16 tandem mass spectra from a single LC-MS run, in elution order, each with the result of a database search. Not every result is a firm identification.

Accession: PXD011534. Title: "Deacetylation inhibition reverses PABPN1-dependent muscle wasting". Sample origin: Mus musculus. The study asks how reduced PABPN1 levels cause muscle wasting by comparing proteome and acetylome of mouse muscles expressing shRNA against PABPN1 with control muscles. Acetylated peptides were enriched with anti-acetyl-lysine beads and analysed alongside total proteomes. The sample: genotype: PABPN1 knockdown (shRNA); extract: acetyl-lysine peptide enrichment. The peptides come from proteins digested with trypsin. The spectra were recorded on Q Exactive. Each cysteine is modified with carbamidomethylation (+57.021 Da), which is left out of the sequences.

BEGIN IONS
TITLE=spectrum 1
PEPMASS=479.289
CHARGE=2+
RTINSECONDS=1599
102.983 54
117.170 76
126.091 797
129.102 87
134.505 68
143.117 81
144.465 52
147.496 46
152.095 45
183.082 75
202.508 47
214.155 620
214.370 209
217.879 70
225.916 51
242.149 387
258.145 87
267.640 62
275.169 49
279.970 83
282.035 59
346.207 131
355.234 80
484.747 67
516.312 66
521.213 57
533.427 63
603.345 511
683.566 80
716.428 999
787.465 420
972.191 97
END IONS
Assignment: K(ac)ALDSILR
Probability correct: 85%
Molecular formula: C42H76N12O13
From protein: FRY like transcription coactivator (Fryl, F8VQ05)
Protein positions: 513-520
Peak identities: 126.091 -> imm. K(ac)-NH3, 143.117 -> a1, 214.155 -> a2, 242.149 -> b2, 355.234 -> b3, 603.345 -> y5, 716.428 -> y6, 787.465 -> y7

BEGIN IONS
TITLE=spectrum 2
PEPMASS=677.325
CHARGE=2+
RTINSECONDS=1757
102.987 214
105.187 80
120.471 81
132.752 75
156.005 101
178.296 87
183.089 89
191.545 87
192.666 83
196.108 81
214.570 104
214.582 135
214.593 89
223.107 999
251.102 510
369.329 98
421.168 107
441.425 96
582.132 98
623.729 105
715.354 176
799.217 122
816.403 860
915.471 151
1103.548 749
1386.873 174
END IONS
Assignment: SYSTVTTK(ac)CHK
Probability correct: 75%
Could also be: SYSTVTTKCHK(ac) - 15%
Positional isomers that this scan does not fully resolve.
From protein: Titin (Ttn, A2ASS6)
Protein positions: 22702-22712
Peak identities for the leading candidate: 223.107 -> a2, 251.102 -> b2, 421.168 -> b4-H2O, 715.354 -> y5, 816.403 -> y6, 915.471 -> y7, 1103.548 -> y9

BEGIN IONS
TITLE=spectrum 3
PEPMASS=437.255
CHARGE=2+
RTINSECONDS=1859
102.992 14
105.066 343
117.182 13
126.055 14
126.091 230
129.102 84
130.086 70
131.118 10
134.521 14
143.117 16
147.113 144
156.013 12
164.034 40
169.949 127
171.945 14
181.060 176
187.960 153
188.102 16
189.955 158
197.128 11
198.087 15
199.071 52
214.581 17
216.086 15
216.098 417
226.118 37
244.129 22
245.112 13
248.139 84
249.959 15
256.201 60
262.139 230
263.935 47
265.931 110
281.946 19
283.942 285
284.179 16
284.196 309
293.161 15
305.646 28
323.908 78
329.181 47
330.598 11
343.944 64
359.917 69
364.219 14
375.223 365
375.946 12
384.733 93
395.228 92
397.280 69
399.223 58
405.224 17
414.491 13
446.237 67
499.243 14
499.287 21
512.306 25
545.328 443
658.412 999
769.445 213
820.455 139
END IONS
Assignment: SQLK(ac)IDK
Probability correct: 99%
Molecular formula: C38H68N10O13
From protein: Cytochrome b-c1 complex subunit 2, mitochondrial (Uqcrc2, Q9DB77)
Protein positions: 156-162
Peak identities: 126.091 -> imm. K(ac)-NH3, 129.102 -> y1-H2O, 130.086 -> y1-NH3, 143.117 -> imm. K(ac), 147.113 -> y1, 188.102 -> a2, 198.087 -> b2-H2O, 199.071 -> b2-NH3, 216.098 -> b2, 244.129 -> y2-H2O, 245.112 -> y2-NH3, 256.201 -> int(LK(ac)-CO), 262.139 -> y2, 284.196 -> int(LK(ac)), 329.181 -> b3, 375.223 -> y3, 384.733 -> y6-H2O^2, 397.280 -> int(LK(ac)I), 399.223 -> int(K(ac)ID), 499.287 -> b4, 512.306 -> int(LK(ac)ID), 545.328 -> y4, 658.412 -> y5, 769.445 -> y6-NH3

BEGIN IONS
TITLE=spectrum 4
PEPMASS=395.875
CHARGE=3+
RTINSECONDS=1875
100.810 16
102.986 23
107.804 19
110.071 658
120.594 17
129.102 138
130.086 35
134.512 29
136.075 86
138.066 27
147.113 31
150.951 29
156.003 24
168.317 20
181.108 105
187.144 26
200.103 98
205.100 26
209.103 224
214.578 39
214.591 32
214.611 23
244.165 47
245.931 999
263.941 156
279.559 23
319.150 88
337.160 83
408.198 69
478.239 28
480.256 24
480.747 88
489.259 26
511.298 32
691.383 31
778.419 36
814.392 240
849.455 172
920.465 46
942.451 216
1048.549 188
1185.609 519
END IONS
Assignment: HAQASYRQPK
Probability correct: 99%
Molecular formula: C51H80N18O15
From protein: Titin (Ttn, A2ASS6)
Protein positions: 33971-33980
Peak identities: 110.071 -> imm. H, 129.102 -> y1-H2O, 130.086 -> y1-NH3, 136.075 -> imm. Y, 147.113 -> y1, 181.108 -> a2, 200.103 -> int(AQ), 209.103 -> b2, 244.165 -> y2, 319.150 -> b3-H2O, 337.160 -> b3, 408.198 -> b4, 478.239 -> int(ASYR), 480.256 -> y8-H2O^2, 480.747 -> y8-NH3^2, 489.259 -> y8^2, 511.298 -> y4-NH3, 691.383 -> y5, 778.419 -> y6, 814.392 -> b7, 849.455 -> y7, 942.451 -> b8, 1048.549 -> y9, 1185.609 -> precursor

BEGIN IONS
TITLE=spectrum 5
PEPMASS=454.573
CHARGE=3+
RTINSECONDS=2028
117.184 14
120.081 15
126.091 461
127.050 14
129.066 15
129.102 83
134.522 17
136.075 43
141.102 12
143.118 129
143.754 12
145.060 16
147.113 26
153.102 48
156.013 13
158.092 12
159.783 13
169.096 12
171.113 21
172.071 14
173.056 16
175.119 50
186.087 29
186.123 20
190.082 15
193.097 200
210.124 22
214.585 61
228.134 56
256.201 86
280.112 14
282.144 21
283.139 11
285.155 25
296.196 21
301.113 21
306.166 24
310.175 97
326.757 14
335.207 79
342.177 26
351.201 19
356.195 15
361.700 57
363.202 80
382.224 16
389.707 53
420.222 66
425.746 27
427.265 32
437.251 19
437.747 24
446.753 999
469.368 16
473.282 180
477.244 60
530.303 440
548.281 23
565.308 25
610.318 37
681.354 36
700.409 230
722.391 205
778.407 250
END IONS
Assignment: DGQK(ac)LPAGKDYK
Probability correct: 90%
Molecular formula: C60H96N16O20
From protein: Titin (Ttn, A2ASS6)
Protein positions: 4568-4579
Peak identities: 126.091 -> imm. K(ac)-NH3, 129.102 -> y1-H2O, 136.075 -> imm. Y, 143.118 -> imm. K(ac), 145.060 -> a2, 147.113 -> y1, 173.056 -> b2, 301.113 -> b3, 310.175 -> y2, 389.707 -> y7^2, 610.318 -> y5, 681.354 -> b6, 778.407 -> y7

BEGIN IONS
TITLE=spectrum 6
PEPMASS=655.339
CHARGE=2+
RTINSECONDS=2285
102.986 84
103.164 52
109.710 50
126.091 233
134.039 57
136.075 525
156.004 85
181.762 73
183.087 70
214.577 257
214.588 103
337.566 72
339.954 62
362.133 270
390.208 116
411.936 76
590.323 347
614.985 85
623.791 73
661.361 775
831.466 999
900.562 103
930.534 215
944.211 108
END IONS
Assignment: ESYVK(ac)ATVQSR
Probability correct: 99%
Molecular formula: C56H92N16O20
From protein: Myosin-4 (Myh4, Q5SX39)
Protein positions: 45-55
Peak identities: 126.091 -> imm. K(ac)-NH3, 136.075 -> imm. Y, 362.133 -> b3-H2O, 390.208 -> y3, 590.323 -> y5, 661.361 -> y6, 831.466 -> y7, 930.534 -> y8

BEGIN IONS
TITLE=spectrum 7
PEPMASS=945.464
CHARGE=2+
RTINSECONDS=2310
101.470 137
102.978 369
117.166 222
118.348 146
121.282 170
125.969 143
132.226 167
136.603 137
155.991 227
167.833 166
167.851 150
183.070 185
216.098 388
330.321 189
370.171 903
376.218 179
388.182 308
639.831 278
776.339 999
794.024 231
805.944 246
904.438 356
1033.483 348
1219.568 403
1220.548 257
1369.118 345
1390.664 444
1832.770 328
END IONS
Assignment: NTATIK(ac)WEKPESDGGSK
Probability correct: 90%
Molecular formula: C81H128N22O30
From protein: Titin (Ttn, A2ASS6)
Protein positions: 27099-27115
Peak identities: 216.098 -> b2, 370.171 -> b4-H2O, 388.182 -> b4, 776.339 -> y8, 904.438 -> y9, 1033.483 -> y10, 1219.568 -> y11

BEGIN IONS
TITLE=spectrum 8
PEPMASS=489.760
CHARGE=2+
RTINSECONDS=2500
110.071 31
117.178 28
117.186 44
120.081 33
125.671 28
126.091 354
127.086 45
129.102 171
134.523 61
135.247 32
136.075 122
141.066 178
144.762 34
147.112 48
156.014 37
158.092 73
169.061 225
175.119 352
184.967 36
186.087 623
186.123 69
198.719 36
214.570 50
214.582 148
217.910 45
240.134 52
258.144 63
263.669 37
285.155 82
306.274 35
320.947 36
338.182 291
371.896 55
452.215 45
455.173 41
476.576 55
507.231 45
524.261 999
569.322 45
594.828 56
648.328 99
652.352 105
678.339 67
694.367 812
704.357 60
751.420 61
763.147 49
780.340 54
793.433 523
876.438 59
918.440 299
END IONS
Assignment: ANVK(ac)WYR
Probability correct: 99%
Molecular formula: C46H67N13O11
From protein: Titin (Ttn, A2ASS6)
Protein positions: 14640-14646
Peak identities: 126.091 -> imm. K(ac)-NH3, 136.075 -> imm. Y, 158.092 -> a2, 169.061 -> b2-NH3, 175.119 -> y1, 186.087 -> b2, 285.155 -> b3, 338.182 -> y2, 507.231 -> y3-NH3, 524.261 -> y3, 694.367 -> y4, 793.433 -> y5

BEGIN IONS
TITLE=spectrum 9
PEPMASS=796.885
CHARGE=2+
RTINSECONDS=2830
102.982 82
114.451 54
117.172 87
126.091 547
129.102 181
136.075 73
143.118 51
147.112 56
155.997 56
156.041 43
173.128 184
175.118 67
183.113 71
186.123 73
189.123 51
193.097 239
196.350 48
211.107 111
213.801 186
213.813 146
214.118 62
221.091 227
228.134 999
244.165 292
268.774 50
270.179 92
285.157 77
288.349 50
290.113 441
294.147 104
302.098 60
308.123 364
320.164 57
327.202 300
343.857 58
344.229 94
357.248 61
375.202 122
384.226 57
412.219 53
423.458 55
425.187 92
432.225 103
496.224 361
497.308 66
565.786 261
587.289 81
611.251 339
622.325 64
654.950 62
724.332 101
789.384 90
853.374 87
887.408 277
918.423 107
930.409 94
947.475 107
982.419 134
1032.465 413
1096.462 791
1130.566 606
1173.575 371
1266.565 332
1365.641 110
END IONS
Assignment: LNVK(ac)NEELDAMM(ox)K
Probability correct: 95%
Molecular formula: C66H113N17O24S2
Peak identities: 126.091 -> imm. K(ac)-NH3, 129.102 -> y1-H2O, 143.118 -> imm. K(ac), 147.112 -> y1, 211.107 -> b2-NH3, 228.134 -> b2, 294.147 -> y2, 327.202 -> b3, 384.226 -> int(NVK(ac)), 425.187 -> y3, 432.225 -> y4-CH4SO, 496.224 -> y4, 497.308 -> b4, 611.251 -> y5, 724.332 -> y6, 789.384 -> y7-CH4SO, 853.374 -> y7, 918.423 -> y8-CH4SO, 982.419 -> y8, 1032.465 -> y9-CH4SO, 1096.462 -> y9, 1266.565 -> y10, 1365.641 -> y11

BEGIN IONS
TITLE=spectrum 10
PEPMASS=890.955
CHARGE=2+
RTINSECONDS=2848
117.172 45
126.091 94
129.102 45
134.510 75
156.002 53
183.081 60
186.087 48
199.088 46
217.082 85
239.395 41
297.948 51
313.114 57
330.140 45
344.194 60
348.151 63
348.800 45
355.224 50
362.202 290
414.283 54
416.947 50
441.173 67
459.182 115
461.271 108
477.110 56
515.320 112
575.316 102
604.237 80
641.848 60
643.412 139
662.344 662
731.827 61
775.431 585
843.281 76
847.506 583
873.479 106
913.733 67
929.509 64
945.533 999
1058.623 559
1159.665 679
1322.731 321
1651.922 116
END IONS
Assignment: TDGGQYTLK(ac)LSNVGGTK
Probability correct: 99%
Molecular formula: C76H125N21O28
From protein: Titin (Ttn, A2ASS6)
Protein positions: 26563-26579
Peak identities: 126.091 -> imm. K(ac)-NH3, 129.102 -> y1-H2O, 186.087 -> int(GQ), 217.082 -> b2, 313.114 -> b4-H2O, 344.194 -> y4-H2O, 362.202 -> y4, 441.173 -> b5-H2O, 459.182 -> b5, 461.271 -> y5, 575.316 -> y6, 604.237 -> b6-H2O, 662.344 -> y7, 775.431 -> y8, 945.533 -> y9, 1058.623 -> y10, 1159.665 -> y11, 1322.731 -> y12

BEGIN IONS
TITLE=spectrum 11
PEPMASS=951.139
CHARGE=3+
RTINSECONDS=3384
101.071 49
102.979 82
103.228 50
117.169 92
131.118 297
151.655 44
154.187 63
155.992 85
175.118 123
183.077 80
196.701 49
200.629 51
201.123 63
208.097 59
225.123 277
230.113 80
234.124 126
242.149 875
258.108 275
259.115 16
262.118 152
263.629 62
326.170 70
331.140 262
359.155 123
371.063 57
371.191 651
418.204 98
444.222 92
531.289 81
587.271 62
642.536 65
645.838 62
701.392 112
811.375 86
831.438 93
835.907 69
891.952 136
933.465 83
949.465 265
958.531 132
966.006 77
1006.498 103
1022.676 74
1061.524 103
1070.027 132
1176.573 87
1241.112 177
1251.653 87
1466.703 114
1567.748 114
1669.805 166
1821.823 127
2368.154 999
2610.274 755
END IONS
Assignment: IQEITEQLDITTSEYEKEK(ac)LNER
Probability correct: 85%
Molecular formula: C122H199N31O47
From protein: 60 kDa heat shock protein, mitochondrial (Hspd1, P63038)
Protein positions: 371-393
Peak identities: 101.071 -> imm. Q, 175.118 -> y1, 225.123 -> b2-NH3, 230.113 -> int(QE-CO), 242.149 -> b2, 258.108 -> int(QE), 359.155 -> int(TEQ), 371.191 -> b3, 418.204 -> y3, 531.289 -> y4, 701.392 -> y5, 958.531 -> y7, 1241.112 -> y20^2, 1466.703 -> y11, 1567.748 -> y12, 2368.154 -> y19, 2610.274 -> y21

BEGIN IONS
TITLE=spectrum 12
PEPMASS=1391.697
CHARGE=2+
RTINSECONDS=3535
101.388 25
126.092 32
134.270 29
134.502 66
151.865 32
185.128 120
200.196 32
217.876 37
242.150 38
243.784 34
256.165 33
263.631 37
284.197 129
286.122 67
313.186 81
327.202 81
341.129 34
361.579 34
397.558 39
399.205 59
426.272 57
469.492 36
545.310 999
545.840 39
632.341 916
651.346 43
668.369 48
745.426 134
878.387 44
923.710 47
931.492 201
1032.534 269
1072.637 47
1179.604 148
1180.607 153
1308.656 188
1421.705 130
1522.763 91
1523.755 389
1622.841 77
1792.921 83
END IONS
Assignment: IAVAAQNCYK(ac)VTNGAFTGEISPGMIK
Probability correct: 90%
Molecular formula: C122H196N32O38S2
From protein: Triosephosphate isomerase (Tpi1, P17751)
Protein positions: 60-85
Peak identities: 126.092 -> imm. K(ac)-NH3, 185.128 -> b2, 242.150 -> int(AVA), 284.197 -> b3, 286.122 -> int(PGM), 313.186 -> int(AVAA), 399.205 -> int(PGMI), 426.272 -> b5, 545.310 -> y5, 632.341 -> y6, 651.346 -> b7-NH3, 668.369 -> b7, 745.426 -> y7, 931.492 -> y9, 1032.534 -> y10, 1179.604 -> y11, 1180.607 -> y11 13C, 1421.705 -> y14, 1522.763 -> y15

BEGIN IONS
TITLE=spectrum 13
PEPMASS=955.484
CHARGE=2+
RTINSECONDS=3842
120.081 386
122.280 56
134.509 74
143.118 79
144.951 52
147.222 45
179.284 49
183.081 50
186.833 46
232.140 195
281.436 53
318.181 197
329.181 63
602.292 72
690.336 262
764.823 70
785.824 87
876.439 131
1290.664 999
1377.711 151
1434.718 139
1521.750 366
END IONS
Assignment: GIFASGSPFK(ac)SVTLEDGR
Probability correct: 90%
Molecular formula: C85H132N22O28
From protein: NADP-dependent malic enzyme, mitochondrial (Me3, Q8BMF3)
Protein positions: 463-480
Peak identities: 120.081 -> imm. F, 143.118 -> a2, 232.140 -> y2, 318.181 -> b3, 602.292 -> b7-H2O, 690.336 -> y6, 876.439 -> y8, 1290.664 -> y11, 1434.718 -> y13, 1521.750 -> y14

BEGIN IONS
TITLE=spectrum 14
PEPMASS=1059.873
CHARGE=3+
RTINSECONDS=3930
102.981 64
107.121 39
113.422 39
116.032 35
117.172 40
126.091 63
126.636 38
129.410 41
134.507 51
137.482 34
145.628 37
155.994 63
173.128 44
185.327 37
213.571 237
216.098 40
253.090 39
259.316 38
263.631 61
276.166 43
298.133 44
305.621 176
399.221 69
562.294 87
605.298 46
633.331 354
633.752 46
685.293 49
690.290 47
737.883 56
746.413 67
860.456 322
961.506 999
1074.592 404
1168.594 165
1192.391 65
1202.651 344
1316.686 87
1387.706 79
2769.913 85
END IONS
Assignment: LDK(ac)FAAEHTIFASNTSSLQITNIANATTR
Probability correct: 90%
Molecular formula: C138H221N39O47
From protein: Hydroxyacyl-coenzyme A dehydrogenase, mitochondrial (Hadh, Q61425)
Protein positions: 134-162
Peak identities: 126.091 -> imm. K(ac)-NH3, 216.098 -> int(NT), 276.166 -> y2, 399.221 -> b3, 562.294 -> y5, 633.331 -> y6, 746.413 -> y7, 860.456 -> y8, 961.506 -> y9, 1074.592 -> y10, 1168.594 -> b10, 1202.651 -> y11, 1316.686 -> y25^2

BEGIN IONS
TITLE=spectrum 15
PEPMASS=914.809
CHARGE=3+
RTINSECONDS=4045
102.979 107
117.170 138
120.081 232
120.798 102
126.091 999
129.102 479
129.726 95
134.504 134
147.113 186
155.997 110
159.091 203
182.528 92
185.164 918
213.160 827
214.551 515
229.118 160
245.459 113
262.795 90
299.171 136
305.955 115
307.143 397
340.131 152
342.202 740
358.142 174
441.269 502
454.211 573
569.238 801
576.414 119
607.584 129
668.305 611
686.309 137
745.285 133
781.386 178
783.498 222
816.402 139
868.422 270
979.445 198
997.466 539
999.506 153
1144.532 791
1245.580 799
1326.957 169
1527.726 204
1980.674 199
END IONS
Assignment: LVEVIKTPMTSQK(ac)TFESLVDFCK
Probability correct: 98%
Molecular formula: C123H200N28O38S2
From protein: Hydroxyacyl-coenzyme A dehydrogenase, mitochondrial (Hadh, Q61425)
Protein positions: 180-202
Peak identities: 120.081 -> imm. F, 126.091 -> imm. K(ac)-NH3, 129.102 -> y1-H2O, 147.113 -> y1, 185.164 -> a2, 213.160 -> b2, 229.118 -> int(VE), 299.171 -> int(QK(ac)), 307.143 -> y2, 342.202 -> b3, 441.269 -> b4, 454.211 -> y3, 569.238 -> y4, 668.305 -> y5, 781.386 -> y6, 783.498 -> b7, 868.422 -> y7, 979.445 -> y8-H2O, 997.466 -> y8, 1144.532 -> y9, 1245.580 -> y10

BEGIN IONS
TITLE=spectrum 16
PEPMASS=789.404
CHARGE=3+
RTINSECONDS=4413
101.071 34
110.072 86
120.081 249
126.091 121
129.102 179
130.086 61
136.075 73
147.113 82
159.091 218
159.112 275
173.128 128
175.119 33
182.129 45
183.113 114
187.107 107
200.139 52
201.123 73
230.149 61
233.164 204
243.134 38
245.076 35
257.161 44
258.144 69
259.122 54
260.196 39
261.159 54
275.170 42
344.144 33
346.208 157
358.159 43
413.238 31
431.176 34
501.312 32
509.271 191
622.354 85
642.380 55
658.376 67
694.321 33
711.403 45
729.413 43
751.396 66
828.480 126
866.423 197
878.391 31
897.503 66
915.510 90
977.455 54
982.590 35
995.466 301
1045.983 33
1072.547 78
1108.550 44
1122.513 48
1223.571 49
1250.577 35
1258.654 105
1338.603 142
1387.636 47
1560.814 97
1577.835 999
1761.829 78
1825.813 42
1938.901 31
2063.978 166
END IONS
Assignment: SVTKLEK(ac)SIDDLEDELYAQK
Probability correct: 99%
Molecular formula: C103H168N24O39
From protein: Tropomyosin alpha-1 chain (Tpm1, P58771)
Protein positions: 245-264
Peak identities: 101.071 -> imm. Q, 126.091 -> imm. K(ac)-NH3, 129.102 -> y1-H2O, 130.086 -> y1-NH3, 136.075 -> imm. Y, 147.113 -> y1, 159.112 -> a2, 187.107 -> b2, 257.161 -> y2-H2O, 258.144 -> y2-NH3, 275.170 -> y2, 344.144 -> int(IDD), 346.208 -> y3, 358.159 -> int(DLE), 413.238 -> int(LEK(ac)), 431.176 -> int(SIDD), 509.271 -> y4, 622.354 -> y5, 658.376 -> b6, 751.396 -> y6, 828.480 -> b7, 866.423 -> y7, 897.503 -> b8-H2O, 915.510 -> b8, 977.455 -> y8-H2O, 995.466 -> y8, 1108.550 -> y9, 1223.571 -> y10, 1258.654 -> b11, 1338.603 -> y11